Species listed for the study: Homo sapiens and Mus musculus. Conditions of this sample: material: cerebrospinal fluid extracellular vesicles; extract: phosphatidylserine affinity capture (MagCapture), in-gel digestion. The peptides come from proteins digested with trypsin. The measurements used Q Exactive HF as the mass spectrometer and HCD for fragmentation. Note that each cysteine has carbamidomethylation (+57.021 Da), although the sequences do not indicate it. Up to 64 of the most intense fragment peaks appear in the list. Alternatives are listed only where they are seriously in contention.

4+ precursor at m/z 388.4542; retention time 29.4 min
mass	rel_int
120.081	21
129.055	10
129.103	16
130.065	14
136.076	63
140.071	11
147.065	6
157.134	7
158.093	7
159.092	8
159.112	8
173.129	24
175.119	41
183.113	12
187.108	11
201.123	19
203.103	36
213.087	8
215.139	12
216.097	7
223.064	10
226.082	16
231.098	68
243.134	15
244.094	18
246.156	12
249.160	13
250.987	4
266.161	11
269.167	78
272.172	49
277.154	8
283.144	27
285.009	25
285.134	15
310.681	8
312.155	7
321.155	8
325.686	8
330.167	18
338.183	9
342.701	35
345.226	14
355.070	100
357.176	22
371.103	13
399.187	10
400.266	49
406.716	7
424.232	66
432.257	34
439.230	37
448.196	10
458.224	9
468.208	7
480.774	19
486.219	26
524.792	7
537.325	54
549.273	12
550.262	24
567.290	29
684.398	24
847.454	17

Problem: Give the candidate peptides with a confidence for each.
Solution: TEVSSSIYFHKPR (very high)

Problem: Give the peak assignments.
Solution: 120.081 F immonium, 136.076 Y immonium, 158.093 y1-NH3, 159.112 internal VS-CO, 173.129 internal SI-CO, 175.119 y1, 183.113 internal SI-H2O, 187.108 internal VS, 201.123 internal SI, 203.103 a2, 213.087 b2-H2O, 231.098 b2, 249.160 internal IY-CO, 266.161 internal HK, 269.167 y4++, 272.172 y2, 277.154 internal IY, 285.134 internal FH, 312.155 b3-H2O, 330.167 b3, 342.701 y5++, 399.187 b4-H2O, 400.266 y3, 424.232 y6++, 448.196 internal YFH, 480.774 y7++, 486.219 b5-H2O, 537.325 y4, 684.398 y5, 847.454 y6

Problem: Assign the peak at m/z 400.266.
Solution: That peak, m/z 400.266, is y3: the last 3 residues (KPR), charge 1+.